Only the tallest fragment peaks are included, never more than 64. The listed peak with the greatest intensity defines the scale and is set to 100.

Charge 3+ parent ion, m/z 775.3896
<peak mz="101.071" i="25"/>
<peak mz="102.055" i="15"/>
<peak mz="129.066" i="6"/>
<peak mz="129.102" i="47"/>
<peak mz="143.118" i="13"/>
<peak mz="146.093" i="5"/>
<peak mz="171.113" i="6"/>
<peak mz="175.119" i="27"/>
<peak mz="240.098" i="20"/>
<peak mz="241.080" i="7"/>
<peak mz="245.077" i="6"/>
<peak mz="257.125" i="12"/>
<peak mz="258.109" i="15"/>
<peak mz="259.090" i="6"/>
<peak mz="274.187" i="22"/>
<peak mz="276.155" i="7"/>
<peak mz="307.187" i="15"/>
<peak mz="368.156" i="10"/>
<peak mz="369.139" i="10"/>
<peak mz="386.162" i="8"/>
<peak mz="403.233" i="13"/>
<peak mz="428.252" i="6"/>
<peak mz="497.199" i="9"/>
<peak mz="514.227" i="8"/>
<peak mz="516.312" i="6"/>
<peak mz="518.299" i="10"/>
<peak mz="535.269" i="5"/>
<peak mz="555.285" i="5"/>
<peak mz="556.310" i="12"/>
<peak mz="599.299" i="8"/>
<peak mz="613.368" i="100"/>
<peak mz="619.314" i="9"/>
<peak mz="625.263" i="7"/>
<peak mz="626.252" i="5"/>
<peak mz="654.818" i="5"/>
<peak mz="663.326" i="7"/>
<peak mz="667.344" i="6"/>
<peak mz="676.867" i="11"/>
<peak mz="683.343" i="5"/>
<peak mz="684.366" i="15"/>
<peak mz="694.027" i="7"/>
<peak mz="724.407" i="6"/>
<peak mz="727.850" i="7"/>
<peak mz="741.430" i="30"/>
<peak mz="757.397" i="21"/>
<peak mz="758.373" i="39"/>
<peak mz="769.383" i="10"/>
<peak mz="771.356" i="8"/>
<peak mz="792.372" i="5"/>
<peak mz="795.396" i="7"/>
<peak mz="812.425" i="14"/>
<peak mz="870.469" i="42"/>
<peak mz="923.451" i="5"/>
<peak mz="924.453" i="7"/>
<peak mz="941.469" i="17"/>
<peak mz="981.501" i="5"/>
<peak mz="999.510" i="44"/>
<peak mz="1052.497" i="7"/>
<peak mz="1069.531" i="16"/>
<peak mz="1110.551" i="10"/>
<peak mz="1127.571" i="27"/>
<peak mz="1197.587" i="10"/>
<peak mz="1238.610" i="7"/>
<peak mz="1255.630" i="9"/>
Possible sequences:
* GLKEQQQEQQQEEQPLEVR [firm]
Modified residues: none
Monoisotopic mass: 2323.1404 Da
Explained intensity: 74%
Cleavages seen: 16 of 18
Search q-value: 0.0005
Measured neutral mass: 2323.147 Da
Assignments: 101.07: imm. Q; 102.06: imm. E; 143.12: a2; 171.11: b2; 175.12: y1; 240.10: int EQ-H2O; 257.13: int QQ; 258.11: int EQ; 274.19: y2; 307.19: y5++; 403.23: y3; 428.25: b4; 514.23: int EQQQ; 516.31: y4; 535.27: b9++; 555.29: y9-H2O++; 556.31: b5; 599.30: b10++; 613.37: y5; 619.31: y10-H2O++; 654.82: b11-NH3++; 663.33: b11++; 667.34: b6-NH3; 683.34: y11-H2O++; 684.37: b6; 724.41: y6-NH3; 727.85: b12++; 741.43: y6; 769.38: prec-H2O+++; 792.37: b13++; 795.40: b7-NH3; 812.43: b7; 870.47: y7; 923.45: b8-H2O; 924.45: b8-NH3; 941.47: b8; 981.50: y8-H2O; 999.51: y8; 1052.50: b9-NH3; 1069.53: b9; 1110.55: y9-NH3; 1127.57: y9; 1197.59: b10; 1238.61: y10-NH3; 1255.63: y10

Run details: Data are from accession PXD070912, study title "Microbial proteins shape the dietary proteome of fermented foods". Sample details: material: tempeh; extract: SDS lysate, S-Trap tryptic peptides. Enzymatic digestion was performed using trypsin. Which instrument and fragmentation? Orbitrap Exploris 480 and HCD.